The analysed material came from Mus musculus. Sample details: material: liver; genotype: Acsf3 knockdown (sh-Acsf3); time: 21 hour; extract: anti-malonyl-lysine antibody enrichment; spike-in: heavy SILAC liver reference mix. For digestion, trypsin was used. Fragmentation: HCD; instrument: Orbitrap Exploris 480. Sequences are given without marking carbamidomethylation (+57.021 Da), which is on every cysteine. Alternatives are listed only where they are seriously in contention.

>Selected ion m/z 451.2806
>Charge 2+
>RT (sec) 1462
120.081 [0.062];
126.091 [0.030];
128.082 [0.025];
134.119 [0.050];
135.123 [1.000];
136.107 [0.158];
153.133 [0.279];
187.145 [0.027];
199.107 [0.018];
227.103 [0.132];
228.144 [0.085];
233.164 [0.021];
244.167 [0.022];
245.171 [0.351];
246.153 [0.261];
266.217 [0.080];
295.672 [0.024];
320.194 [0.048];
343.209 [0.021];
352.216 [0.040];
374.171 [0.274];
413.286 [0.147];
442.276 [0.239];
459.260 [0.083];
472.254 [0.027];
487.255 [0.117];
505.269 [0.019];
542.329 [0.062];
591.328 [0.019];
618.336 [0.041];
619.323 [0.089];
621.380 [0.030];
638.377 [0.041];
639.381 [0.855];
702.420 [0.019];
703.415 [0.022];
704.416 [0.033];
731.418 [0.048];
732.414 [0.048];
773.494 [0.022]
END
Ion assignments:
- F immonium, 120.08
- y1-H2O, 135.12
- y1-NH3, 136.11
- y1, 153.13
- internal-PE-CO, 199.11
- internal-PE, 227.10
- b2-H2O, 245.17
- b2-NH3, 246.15
- y2, 266.22
- y5++, 320.19
- b3-NH3, 343.21
- internal-PEF, 374.17
- y3, 413.29
- precursor-H2O++, 442.28
- b4-NH3, 472.25
- internal-PEFL, 487.26
- y4, 542.33
- b5-H2O, 618.34
- b5-NH3, 619.32
- y5, 639.38
- b6-H2O, 731.42
- y6, 773.49
Candidate peptides:
#1 QK(+6.02)PEFLK(+6.02)	0.99
Mods: a heavy SILAC label on K2 and a heavy SILAC label on K7 | Molecular formula: C30[13C]12H68N10O11 | Share of listed intensity explained: 87% | Backbone bonds with an ion: 6 of 6 | Precursor neutral mass: 900.547 Da